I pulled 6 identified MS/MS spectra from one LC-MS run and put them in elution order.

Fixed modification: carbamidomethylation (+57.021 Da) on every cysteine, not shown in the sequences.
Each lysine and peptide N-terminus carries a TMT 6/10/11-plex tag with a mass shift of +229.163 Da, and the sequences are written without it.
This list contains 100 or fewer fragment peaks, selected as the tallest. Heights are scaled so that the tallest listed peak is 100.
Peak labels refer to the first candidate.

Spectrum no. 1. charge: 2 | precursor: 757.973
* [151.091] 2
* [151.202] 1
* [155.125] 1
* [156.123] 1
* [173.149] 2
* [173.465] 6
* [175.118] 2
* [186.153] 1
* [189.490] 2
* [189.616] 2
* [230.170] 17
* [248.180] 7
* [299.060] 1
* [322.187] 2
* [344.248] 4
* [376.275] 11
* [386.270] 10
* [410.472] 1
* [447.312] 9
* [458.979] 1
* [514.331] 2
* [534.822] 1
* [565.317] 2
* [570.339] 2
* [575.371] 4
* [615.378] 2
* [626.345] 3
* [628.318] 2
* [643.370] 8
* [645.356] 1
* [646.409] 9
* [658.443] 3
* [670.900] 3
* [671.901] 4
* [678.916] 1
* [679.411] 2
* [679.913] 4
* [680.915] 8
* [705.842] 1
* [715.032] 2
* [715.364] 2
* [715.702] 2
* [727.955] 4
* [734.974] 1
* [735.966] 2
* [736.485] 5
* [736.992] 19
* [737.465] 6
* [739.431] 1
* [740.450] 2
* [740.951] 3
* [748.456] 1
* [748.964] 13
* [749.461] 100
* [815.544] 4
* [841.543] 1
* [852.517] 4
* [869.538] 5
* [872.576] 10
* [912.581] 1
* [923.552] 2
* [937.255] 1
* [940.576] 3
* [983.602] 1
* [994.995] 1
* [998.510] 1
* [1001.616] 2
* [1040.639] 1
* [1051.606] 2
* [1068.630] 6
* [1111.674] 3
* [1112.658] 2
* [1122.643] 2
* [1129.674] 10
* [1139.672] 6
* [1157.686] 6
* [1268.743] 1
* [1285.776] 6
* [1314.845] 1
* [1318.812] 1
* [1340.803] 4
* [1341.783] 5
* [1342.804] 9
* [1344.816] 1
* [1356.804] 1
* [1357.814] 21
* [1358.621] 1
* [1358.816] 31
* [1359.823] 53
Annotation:
y1: 376.275
y2: 447.312
y3: 575.371
y4: 646.409
y6: 872.576
y7: 1001.616
y8: 1129.674
b1: 386.270
b2: 514.331
b3: 643.370
b5: 869.538
b6: 940.576
b7: 1068.630
b7 2+: 534.822
b8: 1139.672
b8 2+: 570.339
y7-H2O: 983.602
y8-H2O: 1111.674
y8-NH3: 1112.658
b3-NH3: 626.345
b4-NH3: 739.431
b5-NH3: 852.517
b6-NH3: 923.552
b7-NH3: 1051.606
b8-NH3: 1122.643
a3: 615.378
a5: 841.543
a6: 912.581
a7: 1040.639
precursor-H2O 2+: 748.964
precursor-NH3 2+: 749.461
whole tag: 230.170
Likeliest peptide: RQELIAQAK (99%)

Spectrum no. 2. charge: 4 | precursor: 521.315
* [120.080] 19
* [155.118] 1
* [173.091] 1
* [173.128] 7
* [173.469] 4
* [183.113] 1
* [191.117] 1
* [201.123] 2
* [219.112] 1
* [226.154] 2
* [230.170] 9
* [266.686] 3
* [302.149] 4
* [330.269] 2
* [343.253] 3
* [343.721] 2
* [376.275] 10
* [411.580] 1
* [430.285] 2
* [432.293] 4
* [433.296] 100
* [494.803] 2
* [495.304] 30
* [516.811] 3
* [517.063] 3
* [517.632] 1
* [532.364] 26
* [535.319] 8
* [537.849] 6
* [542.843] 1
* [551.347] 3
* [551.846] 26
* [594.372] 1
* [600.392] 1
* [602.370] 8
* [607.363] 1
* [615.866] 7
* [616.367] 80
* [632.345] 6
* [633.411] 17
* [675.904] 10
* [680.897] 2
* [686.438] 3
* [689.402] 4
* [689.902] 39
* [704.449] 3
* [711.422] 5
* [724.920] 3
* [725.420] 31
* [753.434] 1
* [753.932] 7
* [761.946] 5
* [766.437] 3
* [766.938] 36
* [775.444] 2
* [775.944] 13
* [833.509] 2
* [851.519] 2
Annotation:
y1: 376.275
y2: 433.296
y3: 532.364
y3 2+: 266.686
y4: 633.411
y5: 704.449
y6: 851.519
b1: 343.253
b2: 430.285
b4: 632.345
b5 2+: 495.304
b6 2+: 551.846
b7 2+: 616.367
b8 2+: 689.902
b9 2+: 725.420
b10 2+: 775.944
y5-H2O: 686.438
y5-H2O 2+: 343.721
y6-H2O: 833.509
b6-H2O 2+: 542.843
b7-H2O 2+: 607.363
b8-H2O 2+: 680.897
b10-H2O 2+: 766.938
precursor-H2O 4+: 516.811
precursor-NH3 4+: 517.063
internal AT: 173.091
internal TV-CO: 173.128
internal TV-H2O: 183.113
internal FA-CO: 191.117
internal TV: 201.123
internal FA: 219.112
internal KIE: 600.392
immonium F: 120.080
whole tag: 230.170
Likeliest peptide: LSSDKIEFATVGK (99%)

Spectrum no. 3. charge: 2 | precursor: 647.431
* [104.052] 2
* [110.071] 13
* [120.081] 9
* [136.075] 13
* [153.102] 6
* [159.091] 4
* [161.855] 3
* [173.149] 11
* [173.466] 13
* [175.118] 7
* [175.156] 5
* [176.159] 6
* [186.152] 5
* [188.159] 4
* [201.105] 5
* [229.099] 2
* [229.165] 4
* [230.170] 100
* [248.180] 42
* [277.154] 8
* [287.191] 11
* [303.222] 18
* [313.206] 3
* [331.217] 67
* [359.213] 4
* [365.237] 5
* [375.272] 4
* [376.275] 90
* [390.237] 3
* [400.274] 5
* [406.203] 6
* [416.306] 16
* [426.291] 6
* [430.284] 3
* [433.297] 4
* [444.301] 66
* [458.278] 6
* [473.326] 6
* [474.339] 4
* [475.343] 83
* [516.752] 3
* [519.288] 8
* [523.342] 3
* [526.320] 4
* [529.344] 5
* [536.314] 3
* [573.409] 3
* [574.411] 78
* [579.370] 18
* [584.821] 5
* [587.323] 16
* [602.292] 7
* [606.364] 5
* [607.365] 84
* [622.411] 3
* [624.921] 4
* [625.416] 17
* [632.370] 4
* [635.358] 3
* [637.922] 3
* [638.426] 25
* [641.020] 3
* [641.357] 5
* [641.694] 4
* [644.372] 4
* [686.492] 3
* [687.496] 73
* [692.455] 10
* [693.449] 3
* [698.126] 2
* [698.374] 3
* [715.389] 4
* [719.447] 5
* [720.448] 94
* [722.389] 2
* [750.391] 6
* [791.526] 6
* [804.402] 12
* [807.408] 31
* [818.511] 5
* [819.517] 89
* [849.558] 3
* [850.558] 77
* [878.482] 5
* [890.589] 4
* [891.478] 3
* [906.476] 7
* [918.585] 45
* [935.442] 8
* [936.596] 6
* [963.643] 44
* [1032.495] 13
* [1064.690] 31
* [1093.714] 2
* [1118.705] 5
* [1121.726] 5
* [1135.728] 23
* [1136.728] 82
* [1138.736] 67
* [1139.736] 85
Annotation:
y1: 376.275
y2: 475.343
y3: 574.411
y4: 687.496
y5: 850.558
y6: 963.643
b1: 331.217
b2: 444.301
b3: 607.365
b4: 720.448
b5: 819.517
b6: 918.585
b2-H2O: 426.291
a1: 303.222
a2: 416.306
a3: 579.370
a4: 692.455
a5: 791.526
a6: 890.589
precursor-H2O 2+: 638.426
internal LY: 277.154
internal LYL: 390.237
immonium Y: 136.075
whole tag: 230.170
Likeliest peptide: TLYLVVK (99%)

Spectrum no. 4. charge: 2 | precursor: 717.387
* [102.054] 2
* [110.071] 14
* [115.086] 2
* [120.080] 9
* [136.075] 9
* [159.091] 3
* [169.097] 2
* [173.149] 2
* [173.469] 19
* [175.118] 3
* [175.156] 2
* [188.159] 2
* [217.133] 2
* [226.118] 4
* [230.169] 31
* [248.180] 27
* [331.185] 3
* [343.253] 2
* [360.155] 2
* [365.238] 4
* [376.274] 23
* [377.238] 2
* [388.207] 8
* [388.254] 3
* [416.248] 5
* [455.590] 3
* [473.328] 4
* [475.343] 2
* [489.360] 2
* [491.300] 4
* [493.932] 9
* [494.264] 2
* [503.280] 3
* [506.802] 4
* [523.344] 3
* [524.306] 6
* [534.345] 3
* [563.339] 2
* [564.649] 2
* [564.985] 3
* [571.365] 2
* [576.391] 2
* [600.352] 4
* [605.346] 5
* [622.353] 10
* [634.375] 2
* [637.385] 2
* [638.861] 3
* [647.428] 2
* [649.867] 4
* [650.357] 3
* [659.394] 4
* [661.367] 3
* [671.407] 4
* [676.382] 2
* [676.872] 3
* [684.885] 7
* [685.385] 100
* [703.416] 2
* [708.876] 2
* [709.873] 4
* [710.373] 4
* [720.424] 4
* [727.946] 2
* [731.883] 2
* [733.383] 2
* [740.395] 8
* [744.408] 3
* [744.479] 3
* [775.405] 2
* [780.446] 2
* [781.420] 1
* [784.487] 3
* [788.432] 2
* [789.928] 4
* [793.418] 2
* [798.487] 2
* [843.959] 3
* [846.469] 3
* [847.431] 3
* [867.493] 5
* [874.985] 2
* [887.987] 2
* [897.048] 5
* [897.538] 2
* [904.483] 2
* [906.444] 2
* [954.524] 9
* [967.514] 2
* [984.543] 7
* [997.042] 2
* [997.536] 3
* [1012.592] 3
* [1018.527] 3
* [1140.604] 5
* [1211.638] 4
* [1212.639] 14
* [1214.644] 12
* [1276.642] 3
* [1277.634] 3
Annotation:
y1: 376.274
y2: 523.344
y3: 637.385
y6: 1018.527
b1: 416.248
b2: 503.280
y4-CH4SO: 720.424
y5-CH4SO: 867.493
y6-CH4SO: 954.524
b4-CH4SO: 733.383
b5-CH4SO: 847.431
a1: 388.254
a3: 622.353
precursor-CH4SO 2+: 685.385
precursor-NH3 2+: 708.876
immonium F: 120.080
immonium W: 159.091
whole tag: 230.169
Likeliest peptide: WSFM(+15.99)NFK (90%)

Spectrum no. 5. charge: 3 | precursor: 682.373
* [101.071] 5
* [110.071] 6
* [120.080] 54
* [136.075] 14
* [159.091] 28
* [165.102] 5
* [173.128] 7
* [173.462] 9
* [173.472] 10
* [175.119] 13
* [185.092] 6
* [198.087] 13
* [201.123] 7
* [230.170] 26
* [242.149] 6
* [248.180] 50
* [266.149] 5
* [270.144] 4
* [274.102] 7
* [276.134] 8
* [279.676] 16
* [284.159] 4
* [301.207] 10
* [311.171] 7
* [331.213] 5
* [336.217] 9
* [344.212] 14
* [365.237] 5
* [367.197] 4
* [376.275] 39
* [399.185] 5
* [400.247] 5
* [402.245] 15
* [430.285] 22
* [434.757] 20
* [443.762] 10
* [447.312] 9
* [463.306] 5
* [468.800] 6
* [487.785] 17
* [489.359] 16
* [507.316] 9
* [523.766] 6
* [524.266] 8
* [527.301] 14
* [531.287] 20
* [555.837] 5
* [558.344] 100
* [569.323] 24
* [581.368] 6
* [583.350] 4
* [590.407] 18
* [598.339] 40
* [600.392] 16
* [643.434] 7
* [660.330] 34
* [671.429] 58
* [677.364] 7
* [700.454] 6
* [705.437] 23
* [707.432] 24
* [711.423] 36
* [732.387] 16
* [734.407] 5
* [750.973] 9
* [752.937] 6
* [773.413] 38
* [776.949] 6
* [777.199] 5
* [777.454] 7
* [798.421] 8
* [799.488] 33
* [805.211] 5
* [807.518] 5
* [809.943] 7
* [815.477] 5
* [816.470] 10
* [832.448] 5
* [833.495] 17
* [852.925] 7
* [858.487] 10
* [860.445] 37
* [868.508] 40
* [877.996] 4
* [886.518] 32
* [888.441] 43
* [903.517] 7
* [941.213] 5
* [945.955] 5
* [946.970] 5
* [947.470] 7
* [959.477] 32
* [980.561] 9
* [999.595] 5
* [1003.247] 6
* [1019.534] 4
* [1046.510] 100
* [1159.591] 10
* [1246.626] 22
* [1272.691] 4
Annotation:
y1: 175.119
y4: 402.245
y5: 531.287
y5 2+: 266.149
y6: 660.330
y7: 773.413
y8: 888.441
y9: 959.477
y10: 1046.510
y11: 1159.591
y12: 1246.626
b1: 331.213
b2: 430.285
b3: 558.344
b4: 671.429
b5: 799.488
b6: 886.518
b7: 999.595
b10: 1272.691
b6-H2O: 868.508
a4: 643.434
internal SI-CO: 173.128
internal SI: 201.123
internal QI: 242.149
internal SAD: 274.102
immonium Q: 101.071
whole tag: 230.170
Likeliest peptide: TVQIQSISADIEEAGVR (99%)

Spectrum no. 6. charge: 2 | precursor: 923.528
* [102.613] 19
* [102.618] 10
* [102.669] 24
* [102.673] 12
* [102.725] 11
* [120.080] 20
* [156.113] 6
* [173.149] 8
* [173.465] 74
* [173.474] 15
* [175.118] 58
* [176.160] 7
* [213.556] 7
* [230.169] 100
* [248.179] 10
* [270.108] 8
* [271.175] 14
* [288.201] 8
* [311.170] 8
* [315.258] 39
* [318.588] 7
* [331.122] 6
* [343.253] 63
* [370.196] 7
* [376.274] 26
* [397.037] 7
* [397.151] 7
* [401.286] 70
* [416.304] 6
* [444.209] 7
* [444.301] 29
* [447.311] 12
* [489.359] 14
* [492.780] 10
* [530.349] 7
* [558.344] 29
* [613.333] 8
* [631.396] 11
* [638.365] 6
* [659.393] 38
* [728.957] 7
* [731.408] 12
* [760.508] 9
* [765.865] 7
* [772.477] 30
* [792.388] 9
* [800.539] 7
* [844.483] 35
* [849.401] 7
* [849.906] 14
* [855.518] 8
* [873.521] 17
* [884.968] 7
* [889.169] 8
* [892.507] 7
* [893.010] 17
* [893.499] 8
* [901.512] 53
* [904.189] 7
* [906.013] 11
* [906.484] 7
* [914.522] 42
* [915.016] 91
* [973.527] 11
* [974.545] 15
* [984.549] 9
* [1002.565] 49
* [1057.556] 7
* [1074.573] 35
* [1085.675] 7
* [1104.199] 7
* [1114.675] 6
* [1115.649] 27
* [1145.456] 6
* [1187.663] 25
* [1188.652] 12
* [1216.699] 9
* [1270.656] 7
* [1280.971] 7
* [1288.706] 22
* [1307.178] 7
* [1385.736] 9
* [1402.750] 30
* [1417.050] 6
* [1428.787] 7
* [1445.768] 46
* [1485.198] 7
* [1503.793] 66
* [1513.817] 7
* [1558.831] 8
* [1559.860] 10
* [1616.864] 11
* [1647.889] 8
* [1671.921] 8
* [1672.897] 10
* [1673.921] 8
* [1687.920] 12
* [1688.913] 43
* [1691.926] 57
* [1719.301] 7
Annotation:
y1: 175.118
y2: 288.201
y3: 401.286
y6: 731.408
y7: 844.483
y8: 973.527
y9: 1074.573
y10: 1187.663
y11: 1288.706
y12: 1402.750
y13: 1503.793
b1: 343.253
b2: 444.301
b3: 558.344
b4: 659.393
b5: 772.477
b6: 873.521
b7: 1002.565
b8: 1115.649
b9: 1216.699
b11: 1445.768
b12: 1558.831
b13: 1671.921
y2-NH3: 271.175
y5-NH3: 613.333
y9-NH3: 1057.556
y12-NH3: 1385.736
b6-H2O: 855.518
b7-H2O: 984.549
a1: 315.258
a2: 416.304
a3: 530.349
a4: 631.396
precursor-H2O 2+: 914.522
precursor-NH3 2+: 915.016
internal TND: 331.122
internal LTND: 444.209
whole tag: 230.169
Likeliest peptide: LTNTLTELTNDILR (99%)

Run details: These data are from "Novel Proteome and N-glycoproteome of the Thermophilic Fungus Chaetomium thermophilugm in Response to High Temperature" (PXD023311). The sample material stems from Thermochaetoides thermophila. Conditions of this sample: strain: CGMCC 3.17990; material: mycelium; medium: CCM medium; time: 3 days growth; temperature: 30, 50 and 55 °C mixed in one TMT set; fraction: 13. enzyme=trypsin. Instrument: Q Exactive Plus, HCD.